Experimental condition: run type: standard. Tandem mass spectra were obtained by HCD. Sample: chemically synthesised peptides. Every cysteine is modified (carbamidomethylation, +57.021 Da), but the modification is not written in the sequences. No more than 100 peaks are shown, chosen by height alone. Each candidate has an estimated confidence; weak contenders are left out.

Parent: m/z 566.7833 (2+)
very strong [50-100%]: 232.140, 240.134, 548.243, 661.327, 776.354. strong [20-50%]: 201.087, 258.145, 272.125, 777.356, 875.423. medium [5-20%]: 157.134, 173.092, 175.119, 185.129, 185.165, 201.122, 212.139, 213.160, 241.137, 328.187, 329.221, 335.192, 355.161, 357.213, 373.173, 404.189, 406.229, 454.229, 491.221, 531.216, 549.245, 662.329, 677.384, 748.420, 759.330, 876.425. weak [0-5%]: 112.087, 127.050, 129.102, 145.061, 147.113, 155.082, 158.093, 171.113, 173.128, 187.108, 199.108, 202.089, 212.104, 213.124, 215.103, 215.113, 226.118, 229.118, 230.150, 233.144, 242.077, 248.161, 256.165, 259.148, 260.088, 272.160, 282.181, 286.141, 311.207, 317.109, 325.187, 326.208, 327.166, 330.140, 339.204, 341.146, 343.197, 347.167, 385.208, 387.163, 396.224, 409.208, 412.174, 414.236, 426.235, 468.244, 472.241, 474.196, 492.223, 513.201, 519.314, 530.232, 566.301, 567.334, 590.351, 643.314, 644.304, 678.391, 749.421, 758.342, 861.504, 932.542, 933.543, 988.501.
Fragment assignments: 175.119 -> y1, 232.140 -> y2, 347.167 -> y3, 404.189 -> y4, 491.221 -> y5, 548.243 -> y6, 661.327 -> y7, 776.354 -> y8, 875.423 -> y9, 988.501 -> y10, 145.061 -> b2, 258.145 -> b3, 357.213 -> b4, 472.241 -> b5, 158.093 -> y1-NH3, 215.113 -> y2-NH3, 330.140 -> y3-NH3, 387.163 -> y4-NH3, 474.196 -> y5-NH3, 530.232 -> y6-H2O, 531.216 -> y6-NH3, 643.314 -> y7-H2O, 644.304 -> y7-NH3, 758.342 -> y8-H2O, 759.330 -> y8-NH3, 127.050 -> b2-H2O, 240.134 -> b3-H2O, 339.204 -> b4-H2O, 454.229 -> b5-H2O, 230.150 -> a3, 329.221 -> a4, 171.113 -> internal IG, 173.128 -> internal SL-CO, 185.165 -> internal LV-CO, 187.108 -> internal VD-CO, 201.122 -> internal SL, 213.160 -> internal LV, 215.103 -> internal VD, 229.118 -> internal DI, 242.077 -> internal SGD-H2O, 260.088 -> internal SGD, 286.141 -> internal DIG, 317.109 -> internal GSGD, 328.187 -> internal LVD, 373.173 -> internal DIGS, 112.087 -> imm R-NH3, 233.144 -> y2 isotope, 241.137 -> b3-H2O isotope, 259.148 -> b3 isotope, 492.223 -> y5 isotope, 549.245 -> y6 isotope, 662.329 -> y7 isotope, 777.356 -> y8 isotope, 876.425 -> y9 isotope
Peptide call: GSLVDIGSGDGR
Assignment confidence: very strong
Lower-ranked matches: none
PTMs: none
Precursor error: +0.0 ppm
Intensity explained: 76%
Order not shown by the fragments: G1-S2
Likely also present: AEALASAIASTK/2 at m/z 566.81, with 147.113 -> y1, 201.087 -> b2, 248.161 -> y2, 272.125 -> b3, 335.192 -> y3, 385.208 -> b4, 406.229 -> y4, 519.314 -> y5, 590.351 -> y6, 677.384 -> y7, 748.420 -> y8, 861.504 -> y9, 932.542 -> y10